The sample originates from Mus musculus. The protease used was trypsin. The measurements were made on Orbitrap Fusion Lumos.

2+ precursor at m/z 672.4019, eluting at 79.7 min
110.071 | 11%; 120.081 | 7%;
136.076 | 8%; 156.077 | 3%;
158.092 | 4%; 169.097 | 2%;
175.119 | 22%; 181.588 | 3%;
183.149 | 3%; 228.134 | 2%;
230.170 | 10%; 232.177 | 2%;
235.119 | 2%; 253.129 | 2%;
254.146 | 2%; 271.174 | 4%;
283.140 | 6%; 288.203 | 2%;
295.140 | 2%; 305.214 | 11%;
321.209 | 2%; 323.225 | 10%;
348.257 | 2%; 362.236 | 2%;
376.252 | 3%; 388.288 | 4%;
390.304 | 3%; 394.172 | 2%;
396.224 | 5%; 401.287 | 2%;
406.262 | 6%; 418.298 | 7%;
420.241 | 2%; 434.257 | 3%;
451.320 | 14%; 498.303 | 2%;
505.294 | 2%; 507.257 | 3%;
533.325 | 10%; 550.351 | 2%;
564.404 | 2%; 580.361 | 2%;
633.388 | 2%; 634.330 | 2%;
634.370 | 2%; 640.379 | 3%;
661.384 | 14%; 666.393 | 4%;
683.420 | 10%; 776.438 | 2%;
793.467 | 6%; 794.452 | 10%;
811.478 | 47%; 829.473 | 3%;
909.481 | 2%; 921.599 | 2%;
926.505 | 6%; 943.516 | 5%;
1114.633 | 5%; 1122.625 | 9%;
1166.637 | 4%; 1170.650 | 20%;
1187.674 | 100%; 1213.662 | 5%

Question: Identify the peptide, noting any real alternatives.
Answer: {"[TMTpro]-LDQPANLLR": "high"}

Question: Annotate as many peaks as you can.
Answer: y(1) +R = 175.12; y(2) +L = 288.20; y(3) +L = 401.29; y(6) +PAN = 683.42; y(7) +Q = 811.48; y(8) +D = 926.51; b(1) +[TMTpro]-L = 418.30; b(2) +D = 533.33; b(3) +Q = 661.38; b(5) +PA = 829.47; b(6) +N = 943.52; y(1)-NH3 = 158.09; y(2)-NH3 = 271.17; y(4)-NH3 = 498.30; y(6)-NH3 = 666.39; y(7)-NH3 = 794.45; y(8)-NH3 = 909.48; a(1) = 390.30; a(3) = 633.39; int(PAN) = 283.14; int(PANL) = 396.22; tag ion = 305.21

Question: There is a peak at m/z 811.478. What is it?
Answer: What appears at m/z 811.478 is y(7), namely the last 7 residues (QPANLLR), charge 1+.

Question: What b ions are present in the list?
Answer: b1, b2, b3, b5 and b6.

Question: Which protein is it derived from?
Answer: Eukaryotic translation initiation factor 4 gamma 3 (Eif4g3, Q80XI3), residues 1515 to 1523.

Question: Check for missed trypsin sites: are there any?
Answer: No missed sites.